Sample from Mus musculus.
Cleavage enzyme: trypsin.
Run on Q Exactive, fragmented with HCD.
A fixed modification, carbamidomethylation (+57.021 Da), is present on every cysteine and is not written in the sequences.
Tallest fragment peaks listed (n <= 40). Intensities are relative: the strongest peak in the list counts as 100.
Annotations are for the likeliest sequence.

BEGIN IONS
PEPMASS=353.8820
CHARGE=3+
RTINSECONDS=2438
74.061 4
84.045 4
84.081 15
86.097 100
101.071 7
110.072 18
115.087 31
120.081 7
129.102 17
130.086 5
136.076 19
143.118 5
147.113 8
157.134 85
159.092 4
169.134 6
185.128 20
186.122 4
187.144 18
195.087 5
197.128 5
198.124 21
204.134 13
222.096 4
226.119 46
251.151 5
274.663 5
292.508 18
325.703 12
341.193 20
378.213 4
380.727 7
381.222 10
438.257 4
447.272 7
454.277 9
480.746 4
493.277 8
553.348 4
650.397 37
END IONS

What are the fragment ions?
147.11 (y1) | 74.06 (y1^2) | 204.13 (y2) | 341.19 (y3) | 454.28 (y4) | 553.35 (y5) | 650.40 (y6) | 325.70 (y6^2) | 438.26 (y8^2) | 292.51 (y8^3) | 185.13 (b2) | 129.10 (y1-H2O) | 130.09 (y1-NH3) | 186.12 (y2-H2O) | 381.22 (y7-NH3^2) | 157.13 (a2) | 169.13 (int(PV-CO)) | 195.09 (int(HG)) | 197.13 (int(PV)) | 198.12 (int(PQ-CO)) | 226.12 (int(PQ)) | 251.15 (int(LH)) | 447.27 (int(PVLH)) | 84.05 (imm Q-NH3) | 84.08 (imm K-NH3) | 86.10 (imm L/I) | 101.07 (imm Q) | 110.07 (imm H)

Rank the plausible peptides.
ALPQPVLHGK
Assignment confidence: confident, 99%
Other possibilities: nothing close